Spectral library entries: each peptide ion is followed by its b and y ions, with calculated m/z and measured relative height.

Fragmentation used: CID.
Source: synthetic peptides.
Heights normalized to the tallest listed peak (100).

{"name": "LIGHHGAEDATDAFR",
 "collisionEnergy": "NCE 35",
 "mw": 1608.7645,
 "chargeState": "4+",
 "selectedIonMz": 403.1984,
 "mz_array": [175.119,186.776,197.116,211.132,227.175,229.463,254.629,279.661,284.197,305.153,308.172,310.819,322.187,334.498,340.672,368.181,393.224,408.212,421.256,430.202,442.866,461.873,465.725,479.225,498.225,501.244,508.251,526.736,551.767,558.315,595.265,609.281,609.299,615.336,644.799,663.795,680.336,686.373,692.305,718.334,795.363],
 "intensity_array": [7,2,5,1,16,2,16,1,1,16,2,1,20,7,1,39,34,1,1,16,1,4,13,1,1,100,49,1,31,1,1,30,30,1,1,1,1,1,1,1,1],
 "assignment": ["y1","b5^3","y3^2","b4^2","b2","b7^3","y4^2","b5^2","b3","y5^2","b6^2","b9^3","y2","b10^3","y6^2","b11^3","y3","b8^2","b4","b13^3","y12^3","y13^3","b9^2","b14^3","y9^2","b10^2","y4","y10^2","b11^2","b5","y11^2","b12^2","y5","b6","b13^2","y12^2","y6","b7","y13^2","b14^2","y7"]}

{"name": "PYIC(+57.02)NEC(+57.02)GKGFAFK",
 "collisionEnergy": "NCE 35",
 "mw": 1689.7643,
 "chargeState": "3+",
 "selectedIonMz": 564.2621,
 "mz_array": [183.113,261.123,294.181,349.205,365.218,374.207,377.716,457.731,512.287,522.253,534.238,569.308,579.274,590.250,648.281,659.289,663.784,697.403,699.302,715.831,754.425,772.837,777.324,797.363,914.455,937.354,994.376,1043.498,1122.471,1157.541,1317.571,1397.598],
 "intensity_array": [1,17,2,1,2,4,1,7,1,2,5,3,4,1,1,35,1,1,1,100,3,1,4,39,2,2,1,1,1,1,1,1],
 "assignment": ["y3^2","b2","y2","y6^2","y3","b3","y7^2","y8^2","y4","y9^2","b4","y5","y10^2","b10^2","b5","y11^2","b11^2","y6","b12^2","y12^2","y7","b13^2","b6","y13^2","y8","b7","b8","y9","b9","y10","y11","b12"]}

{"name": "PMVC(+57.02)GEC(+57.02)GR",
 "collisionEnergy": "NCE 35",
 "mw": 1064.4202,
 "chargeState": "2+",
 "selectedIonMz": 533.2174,
 "mz_array": [175.119,229.101,232.140,261.110,328.169,369.637,392.171,419.171,484.691,488.200,521.214,545.221,578.235,674.264,738.266,834.294,837.334,891.316,968.375],
 "intensity_array": [4,37,3,11,19,4,13,11,6,19,14,1,35,8,80,3,100,2,18],
 "assignment": ["y1","b2","y2","y4^2","b3","y6^2","y3","y7^2","y8^2","b4","y4","b5","y5","b6","y6","b7","y7","b8","y8"]}

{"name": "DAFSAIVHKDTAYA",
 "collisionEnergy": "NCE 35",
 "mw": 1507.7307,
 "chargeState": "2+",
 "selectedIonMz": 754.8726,
 "mz_array": [253.118,324.155,334.140,403.196,421.172,421.214,425.203,485.261,492.209,509.272,540.230,588.306,593.299,605.293,628.817,668.325,697.359,704.361,710.349,805.384,841.420,904.452,969.515,1017.536,1084.542,1088.573,1175.605,1185.590,1256.627,1322.674],
 "intensity_array": [4,1,5,5,4,4,4,7,12,14,6,13,6,13,19,17,23,10,100,26,10,23,5,14,4,5,4,3,7,3],
 "assignment": ["y2","y3","b3","y7^2","b4","b8^2","y4","b9^2","b5","y9^2","y5","y11^2","b11^2","b6","b12^2","y6","y13^2","b7","b13^2","y7","b8","y8","b9","y9","b10","y10","y11","b11","b12","y12"]}

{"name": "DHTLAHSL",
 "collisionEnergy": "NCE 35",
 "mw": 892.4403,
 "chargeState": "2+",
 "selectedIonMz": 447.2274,
 "mz_array": [132.102,219.134,234.116,253.093,269.635,321.184,338.164,354.141,356.193,381.680,389.714,427.230,467.225,538.262,540.314,641.362,675.321,762.353,778.421],
 "intensity_array": [3,32,1,100,1,1,48,15,12,98,51,14,6,11,23,87,32,4,1],
 "assignment": ["y1","y2","b4^2","b2","b5^2","y6^2","b6^2","b3","y3","b7^2","y7^2","y4","b4","b5","y5","y6","b6","b7","y7"]}

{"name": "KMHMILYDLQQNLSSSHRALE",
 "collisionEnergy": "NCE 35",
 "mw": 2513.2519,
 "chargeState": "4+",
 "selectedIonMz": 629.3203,
 "mz_array": [176.752,199.104,209.119,214.447,238.129,252.142,260.143,261.145,264.625,267.140,296.151,313.174,321.167,332.182,333.845,377.709,382.533,397.202,400.206,414.546,425.219,443.723,457.232,459.240,467.905,488.283,494.927,500.265,505.920,516.754,528.242,533.269,557.286,572.625,573.296,587.624,601.636,621.315,625.318,625.342,637.325,641.326,663.013,676.333,685.345,701.354,712.374,728.366,741.887,752.046,752.379,754.410,758.376,789.740,796.060,799.400,799.406,814.918,858.434,880.932,886.438,917.474,937.474,945.466,994.016,999.522,1032.500,1059.536,1113.565,1127.565,1145.585,1184.107,1241.623,1273.643,1369.682,1401.702,1482.766],
 "intensity_array": [1,1,1,1,1,1,1,2,1,1,1,2,11,1,1,29,2,6,4,2,1,7,6,31,1,3,15,8,5,37,9,6,14,5,44,17,6,24,1,1,6,14,2,35,60,12,6,4,52,10,10,19,12,20,11,100,100,4,4,77,12,6,40,1,3,2,9,1,1,1,3,1,1,1,1,1,1],
 "assignment": ["b4^3","b3^2","y5^3","b5^3","y6^3","b6^3","b2","y2","b4^2","y7^3","y8^3","y5^2","b5^2","y3","y9^3","b6^2","b9^3","b3","y7^2","y11^3","b10^3","y8^2","y12^3","b7^2","b11^3","y4","y13^3","y9^2","b12^3","b8^2","b4","y14^3","y10^2","b14^3","b9^2","y15^3","b15^3","y11^2","y16^3","y5","b10^2","b5","y17^3","b17^3","y12^2","b11^2","y6","b18^3","y13^2","b19^3","y19^3","b6","b12^2","b20^3","y20^3","y14^2","y7","b13^2","b14^2","y15^2","y8","b7","y16^2","b16^2","y17^2","y9","b8","y18^2","y10","b19^2","b9","b20^2","y11","b10","y12","b11","y13"]}

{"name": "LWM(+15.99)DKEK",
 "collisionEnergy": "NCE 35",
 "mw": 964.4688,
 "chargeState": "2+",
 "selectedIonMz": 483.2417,
 "mz_array": [147.113,260.142,276.155,300.171,333.660,345.668,404.250,426.700,447.206,519.277,562.233,666.313,690.328,819.371,852.392],
 "intensity_array": [13,15,13,49,6,8,45,62,32,18,34,100,22,42,12],
 "assignment": ["y1","y4^2","y2","b2","y5^2","b5^2","y3","y6^2","b3","y4","b4","y5","b5","b6","y6"]}